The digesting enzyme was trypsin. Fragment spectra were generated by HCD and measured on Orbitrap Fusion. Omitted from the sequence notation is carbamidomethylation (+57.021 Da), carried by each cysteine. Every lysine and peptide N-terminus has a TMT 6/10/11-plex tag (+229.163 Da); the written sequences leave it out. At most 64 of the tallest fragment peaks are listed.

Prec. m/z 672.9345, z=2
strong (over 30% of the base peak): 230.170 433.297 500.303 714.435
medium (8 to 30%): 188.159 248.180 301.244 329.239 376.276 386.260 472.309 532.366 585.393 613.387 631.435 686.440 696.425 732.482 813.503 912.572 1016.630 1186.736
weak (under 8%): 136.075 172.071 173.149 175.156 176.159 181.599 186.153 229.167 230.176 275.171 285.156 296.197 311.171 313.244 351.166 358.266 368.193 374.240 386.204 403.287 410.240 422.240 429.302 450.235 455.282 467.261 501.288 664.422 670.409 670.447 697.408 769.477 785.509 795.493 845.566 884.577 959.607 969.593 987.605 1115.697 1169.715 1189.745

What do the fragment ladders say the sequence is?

The neutral mass calculated from the precursor m/z 672.9345 and charge 2+ is 1343.854 Da.

y ladder from the C-terminus, baseline water + proton = 19.018:
y1 376.276: +357.258 = K(+229.16)
y2 433.297: +57.021 = G
y3 532.366: +99.069 = V
y4 631.435: +99.069 = V
y5 732.482: +101.047 = T
y6 845.566: +113.084 = L/I
y7 959.607: +114.041 = N
y8 1016.630: +57.023 = G
What is left from the last y ion to MH+: 328.23 = V with the terminal +229.16

b series, read from the N-terminus, beginning at a proton (1.007):
b1 329.239: +328.232 = V with the terminal +229.16
b2 386.260: +57.021 = G
b3 500.303: +114.043 = N
b4 613.387: +113.084 = L/I
b5 714.435: +101.048 = T
b6 813.503: +99.068 = V
b7 912.572: +99.069 = V
b8 969.593: +57.021 = G
From the last b ion up to MH+ less water: 357.26 = K(+229.16)

The peptide in the match is VGNLTVVGK, at 1343.854 Da by calculation. Note that the steps do not separate L from I.

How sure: confident, 99%
Peak assignments: 172.071: GN internal; 230.170: intact tag; 285.156: GNL internal; 301.244: a1; 329.239: b1; 358.266: a2; 376.276: y1; 386.204: GNLT internal; 386.260: b2; 433.297: y2; 472.309: a3; 500.303: b3; 532.366: y3; 585.393: a4; 613.387: b4; 631.435: y4; 664.422: precursor-17^2; 686.440: a5; 696.425: b5-18; 697.408: b5-17; 714.435: b5; 732.482: y5; 785.509: a6; 795.493: b6-18; 813.503: b6; 845.566: y6; 884.577: a7; 912.572: b7; 959.607: y7; 969.593: b8; 1016.630: y8